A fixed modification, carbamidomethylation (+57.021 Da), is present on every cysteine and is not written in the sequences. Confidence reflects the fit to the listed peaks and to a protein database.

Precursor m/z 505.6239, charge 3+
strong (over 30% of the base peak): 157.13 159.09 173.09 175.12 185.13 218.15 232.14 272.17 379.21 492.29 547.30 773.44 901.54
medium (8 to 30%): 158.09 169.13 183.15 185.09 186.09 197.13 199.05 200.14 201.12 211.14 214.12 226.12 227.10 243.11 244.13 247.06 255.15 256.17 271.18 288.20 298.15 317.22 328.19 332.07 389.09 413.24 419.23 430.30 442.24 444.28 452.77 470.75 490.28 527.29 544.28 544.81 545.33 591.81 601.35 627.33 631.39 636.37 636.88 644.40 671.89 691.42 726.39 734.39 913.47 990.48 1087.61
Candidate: TAAALWKEVDIVAK
Probability correct: 0.99
Modified residues: none; Formula: C70H115N17O20; Calculated mass: 1513.8504 Da; Explained intensity: 37%; Bond coverage: 10 of 13; Protein match: NAD(P) transhydrogenase subunit alpha (pntA, Q5LPM8); Residues: 60-73; Organism: Ruegeria pomeroyi; Measured neutral mass: 1513.850 Da; Order not fixed by the main ion series: T1-A2, A4-L5, A13-K14
Fragment ions:
- y2, 218.15
- y3, 317.22
- y4, 430.30
- y5, 545.33
- y6, 644.40
- y7, 773.44
- y8, 901.54
- y9, 1087.61
- y11++, 636.37
- y12++, 671.89
- b2, 173.09
- b3, 244.13
- y2-H2O, 200.14
- y2-NH3, 201.12
- b3-H2O, 226.12
- internal-AAA, 214.12
- internal-AAL, 256.17
- internal-VDI, 328.19
- internal-AALW, 442.24
- imm. W, 159.09
- y11++ isotope, 636.88

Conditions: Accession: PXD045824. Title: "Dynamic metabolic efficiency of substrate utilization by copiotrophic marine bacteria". The study covers Alteromonas macleodii and Ruegeria pomeroyi DSS-3. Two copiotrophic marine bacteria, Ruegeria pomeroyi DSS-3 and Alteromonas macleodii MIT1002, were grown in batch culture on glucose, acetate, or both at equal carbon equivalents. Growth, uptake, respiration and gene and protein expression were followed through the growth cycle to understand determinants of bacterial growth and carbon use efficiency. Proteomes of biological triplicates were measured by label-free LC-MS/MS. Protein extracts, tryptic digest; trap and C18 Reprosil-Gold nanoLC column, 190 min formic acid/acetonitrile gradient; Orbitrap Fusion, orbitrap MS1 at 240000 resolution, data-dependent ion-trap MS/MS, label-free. Digested with trypsin. The spectra were recorded on Orbitrap Fusion.